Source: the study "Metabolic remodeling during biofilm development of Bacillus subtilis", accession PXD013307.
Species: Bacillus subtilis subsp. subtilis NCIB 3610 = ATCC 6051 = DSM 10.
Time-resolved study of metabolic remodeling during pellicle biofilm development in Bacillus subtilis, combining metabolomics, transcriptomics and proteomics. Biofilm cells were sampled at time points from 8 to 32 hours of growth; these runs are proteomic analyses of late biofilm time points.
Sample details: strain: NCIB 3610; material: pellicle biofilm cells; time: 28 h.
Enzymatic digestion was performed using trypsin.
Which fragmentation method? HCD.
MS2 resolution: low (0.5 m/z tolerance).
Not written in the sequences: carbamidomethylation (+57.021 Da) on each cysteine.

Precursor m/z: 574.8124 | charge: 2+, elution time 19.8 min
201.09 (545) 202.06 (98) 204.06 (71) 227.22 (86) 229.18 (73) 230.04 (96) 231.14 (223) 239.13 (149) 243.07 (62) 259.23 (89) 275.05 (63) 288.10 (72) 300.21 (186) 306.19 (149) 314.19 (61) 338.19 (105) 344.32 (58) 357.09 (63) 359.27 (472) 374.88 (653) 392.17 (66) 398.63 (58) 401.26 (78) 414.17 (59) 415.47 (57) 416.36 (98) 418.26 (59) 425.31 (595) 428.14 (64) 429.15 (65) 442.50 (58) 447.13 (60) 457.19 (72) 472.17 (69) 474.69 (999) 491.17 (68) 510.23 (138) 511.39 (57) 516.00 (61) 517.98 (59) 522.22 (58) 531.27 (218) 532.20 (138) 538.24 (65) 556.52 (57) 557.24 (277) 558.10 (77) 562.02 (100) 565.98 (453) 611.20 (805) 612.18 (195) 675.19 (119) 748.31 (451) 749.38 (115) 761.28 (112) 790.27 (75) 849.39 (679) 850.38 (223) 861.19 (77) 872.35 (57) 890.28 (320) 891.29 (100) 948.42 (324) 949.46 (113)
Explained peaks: {"288.10": "y2 +LR", "359.27": "y3 +A", "611.20": "y5 +HD", "306.19": "y5^2", "748.31": "y6 +H", "374.88": "y6^2", "849.39": "y7 +T", "425.31": "y7^2", "948.42": "y8 +V", "474.69": "y8^2", "531.27": "y9^2 +L", "201.09": "b2 +SL", "300.21": "b3 +V", "401.26": "b4 +T", "538.24": "b5 +H", "675.19": "b6 +H", "338.19": "b6^2", "790.27": "b7 +D", "861.19": "b8 +A", "457.19": "y4-NH3", "416.36": "y7-H2O^2", "510.23": "a5", "565.98": "precursor-H2O^2", "612.18": "y5 iso1", "749.38": "y6 iso1", "850.38": "y7 iso1", "949.46": "y8 iso1"}
Suggested sequence: SLVTHHDALR
Confidence: very high, 99%
Alternatives: none
Modifications: none
Formula: C49H81N17O15
Backbone bonds with an ion: 8 of 9
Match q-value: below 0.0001
From protein: Plipastatin synthase subunit B (ppsB, P39846)
Position in protein: 2134-2143
Protein's organism: Bacillus subtilis
Order not fixed by the main ion series: L9-R10